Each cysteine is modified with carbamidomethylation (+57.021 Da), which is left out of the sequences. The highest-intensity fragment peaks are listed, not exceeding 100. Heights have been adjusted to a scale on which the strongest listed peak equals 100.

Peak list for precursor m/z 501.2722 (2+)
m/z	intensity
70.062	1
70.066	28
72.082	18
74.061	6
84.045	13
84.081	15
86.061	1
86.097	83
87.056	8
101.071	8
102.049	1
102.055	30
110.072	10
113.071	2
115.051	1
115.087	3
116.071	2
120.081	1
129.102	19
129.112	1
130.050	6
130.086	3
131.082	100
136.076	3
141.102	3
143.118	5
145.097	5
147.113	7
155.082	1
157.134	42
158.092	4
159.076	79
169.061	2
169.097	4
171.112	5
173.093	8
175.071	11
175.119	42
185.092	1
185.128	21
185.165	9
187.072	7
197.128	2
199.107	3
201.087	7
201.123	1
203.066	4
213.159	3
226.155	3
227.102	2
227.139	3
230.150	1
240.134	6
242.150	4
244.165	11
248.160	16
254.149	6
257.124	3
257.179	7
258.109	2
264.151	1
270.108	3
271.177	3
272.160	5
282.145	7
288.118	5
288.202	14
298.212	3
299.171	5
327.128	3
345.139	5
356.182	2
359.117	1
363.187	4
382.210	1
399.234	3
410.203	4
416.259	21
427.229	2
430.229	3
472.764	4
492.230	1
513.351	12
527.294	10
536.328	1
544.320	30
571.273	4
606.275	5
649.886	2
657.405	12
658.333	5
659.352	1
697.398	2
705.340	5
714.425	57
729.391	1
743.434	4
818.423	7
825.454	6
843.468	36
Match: SAEGLQQIR 0.99
Modifications: none
Formula: C41H72N14O15
Calculated monoisotopic mass: 1000.5302 Da
Organism: Myxococcus xanthus
Measured neutral mass: 1000.530 Da
Order taken from the database: S1-A2
Labelled peaks: 84.05 is imm(E-H2O); 86.10 is imm(L/I); 101.07 is imm(Q); 102.06 is imm(E); 129.11 is imm(R); 131.08 is a2; 143.12 is internal GL-CO; 158.09 is y1-NH3; 159.08 is b2; 169.06 is internal EG-H2O; 171.11 is internal GL; 173.09 is internal AE-CO; 175.12 is y1; 187.07 is internal EG; 201.09 is internal AE; 242.15 is internal LQ; 257.12 is internal QQ; 258.11 is internal AEG; 264.15 is y4-NH3^2; 270.11 is b3-H2O; 271.18 is y2-NH3; 288.12 is b3; 288.20 is y2; 299.17 is internal GLQ; 327.13 is b4-H2O; 345.14 is b4; 399.23 is y3-NH3; 416.26 is y3; 427.23 is internal GLQQ; 527.29 is y4-NH3; 544.32 is y4; 657.41 is y5; 697.40 is y6-NH3; 714.43 is y6; 825.45 is y7-H2O; 843.47 is y7

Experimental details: The sample is from Myxococcus xanthus DK 1622. Recorded for this sample: strain: DK1622 derivative. For digestion, trypsin was used. Source instrument: Q Exactive.